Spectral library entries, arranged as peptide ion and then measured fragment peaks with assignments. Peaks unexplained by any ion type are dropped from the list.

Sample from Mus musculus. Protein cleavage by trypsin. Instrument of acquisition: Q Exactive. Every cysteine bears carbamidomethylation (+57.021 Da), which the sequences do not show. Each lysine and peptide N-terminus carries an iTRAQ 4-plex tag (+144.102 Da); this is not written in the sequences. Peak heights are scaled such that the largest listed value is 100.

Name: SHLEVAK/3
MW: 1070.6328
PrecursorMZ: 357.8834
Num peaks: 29
102.06 13 imm(E)
110.07 25 imm(H)
145.11 18 tag ion
185.10 13 b2 2+
201.12 7 int(EV-CO)
204.15 4 a1
215.14 6 int(LE-CO)
223.15 2 int(HL-CO)
229.12 1 int(EV)
232.14 14 b1
241.65 4 b3 2+
243.13 4 int(LE)
251.15 2 int(HL)
274.19 2 y1-NH3
291.21 85 y1
306.17 5 b4 2+
341.20 19 a2
344.24 2 y2-H2O
345.22 1 y2-NH3
351.19 24 b2-H2O
362.25 100 y2
369.20 64 b2
454.29 6 a3
461.32 21 y3
482.28 9 b3
572.35 9 y4-H2O
583.33 1 a4
590.36 6 y4
611.33 4 b4
Probability: 99%